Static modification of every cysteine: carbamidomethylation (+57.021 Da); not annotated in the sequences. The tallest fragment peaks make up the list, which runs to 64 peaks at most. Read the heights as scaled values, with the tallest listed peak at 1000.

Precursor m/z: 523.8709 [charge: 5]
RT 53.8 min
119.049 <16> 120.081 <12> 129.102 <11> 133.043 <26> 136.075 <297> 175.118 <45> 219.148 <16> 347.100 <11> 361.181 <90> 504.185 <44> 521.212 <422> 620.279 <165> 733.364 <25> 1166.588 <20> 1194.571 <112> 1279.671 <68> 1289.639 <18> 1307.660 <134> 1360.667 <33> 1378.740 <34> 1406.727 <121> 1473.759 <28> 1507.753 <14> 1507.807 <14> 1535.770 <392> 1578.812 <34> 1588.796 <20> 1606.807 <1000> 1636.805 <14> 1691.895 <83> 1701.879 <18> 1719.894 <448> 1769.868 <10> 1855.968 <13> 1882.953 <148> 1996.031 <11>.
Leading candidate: FVKQHLCGSHLVEALYLVCGER
Probability correct: 99%
Alternatives: none in contention
Mods: only the fixed ones | Chemical formula: C116H183N33O32S2 | Calculated mass: 2614.3148 Da | Intensity explained: 96% | Order taken from the database: F1-H10, G20-E21
Fragment assignments:
ion	m/z
F immonium	120.081
C(cam) immonium	133.043
Y immonium	136.075
y1	175.118
a2	219.148
int CGE	347.100
y3	361.181
y4-17	504.185
y4	521.212
y5	620.279
y6	733.364
a10	1166.588
b10	1194.571
a11	1279.671
b11-18	1289.639
b11	1307.660
a12	1378.740
b12	1406.727
b13	1535.770
a14	1578.812
b14-18	1588.796
b14	1606.807
a15	1691.895
b15-18	1701.879
b15	1719.894
b16	1882.953
b17	1996.031

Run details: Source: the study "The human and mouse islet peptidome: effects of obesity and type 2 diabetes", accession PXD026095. The study's record names Homo sapiens and Mus musculus. Digestion: none; peptides measured without protease treatment. Recorded on Q Exactive.